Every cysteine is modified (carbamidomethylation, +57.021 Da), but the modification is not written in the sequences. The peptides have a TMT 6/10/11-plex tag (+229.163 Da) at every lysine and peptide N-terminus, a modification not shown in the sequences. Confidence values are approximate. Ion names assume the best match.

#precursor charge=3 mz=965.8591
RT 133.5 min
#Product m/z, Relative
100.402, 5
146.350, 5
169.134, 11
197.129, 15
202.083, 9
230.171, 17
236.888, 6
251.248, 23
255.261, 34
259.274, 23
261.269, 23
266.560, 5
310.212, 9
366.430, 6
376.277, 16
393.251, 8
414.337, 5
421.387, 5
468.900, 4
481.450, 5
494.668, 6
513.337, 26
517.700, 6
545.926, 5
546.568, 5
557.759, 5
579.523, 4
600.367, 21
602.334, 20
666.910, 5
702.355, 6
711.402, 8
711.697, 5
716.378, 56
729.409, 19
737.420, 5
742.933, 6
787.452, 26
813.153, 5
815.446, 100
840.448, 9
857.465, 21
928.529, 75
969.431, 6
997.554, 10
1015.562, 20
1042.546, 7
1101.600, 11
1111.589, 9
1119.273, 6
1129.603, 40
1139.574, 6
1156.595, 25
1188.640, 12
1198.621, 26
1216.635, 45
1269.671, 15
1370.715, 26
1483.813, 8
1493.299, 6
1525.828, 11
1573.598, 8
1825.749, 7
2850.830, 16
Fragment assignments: [(376.277, "y1"), (513.337, "y2"), (600.367, "y3"), (729.409, "y4"), (857.465, "y5"), (1042.546, "y7"), (1156.595, "y8"), (1269.671, "y9"), (1370.715, "y10"), (1483.813, "y11"), (602.334, "b4"), (716.378, "b5"), (815.446, "b6"), (928.529, "b7"), (1015.562, "b8"), (1129.603, "b9"), (1216.635, "b10"), (1525.828, "b13"), (711.402, "y4-H2O"), (840.448, "y5-NH3"), (1139.574, "y8-NH3"), (997.554, "b8-H2O"), (1111.589, "b9-H2O"), (1198.621, "b10-H2O"), (787.452, "a6"), (1188.640, "a10"), (169.134, "internal-PV-CO"), (197.129, "internal-PV"), (202.083, "internal-SN"), (310.212, "internal-PVL"), (230.171, "cleaved tag")]
Peptide candidates:
* LGSDNVISNSPVLTINNAQESHK | very high, 99%
Monoisotopic mass: 2894.5503 Da
Share of listed intensity explained: 72%
Bond coverage: 17 of 22
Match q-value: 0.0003
Order not shown by the fragments: L1-D4, P11-V12, N17-A18

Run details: Organism(s): Mytilus galloprovincialis. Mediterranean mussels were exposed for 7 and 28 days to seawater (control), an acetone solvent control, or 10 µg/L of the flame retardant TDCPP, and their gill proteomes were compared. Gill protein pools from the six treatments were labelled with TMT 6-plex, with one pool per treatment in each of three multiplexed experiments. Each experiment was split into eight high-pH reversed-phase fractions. The proteins were cleaved with trypsin. What were the spectra measured on? LTQ Orbitrap Elite.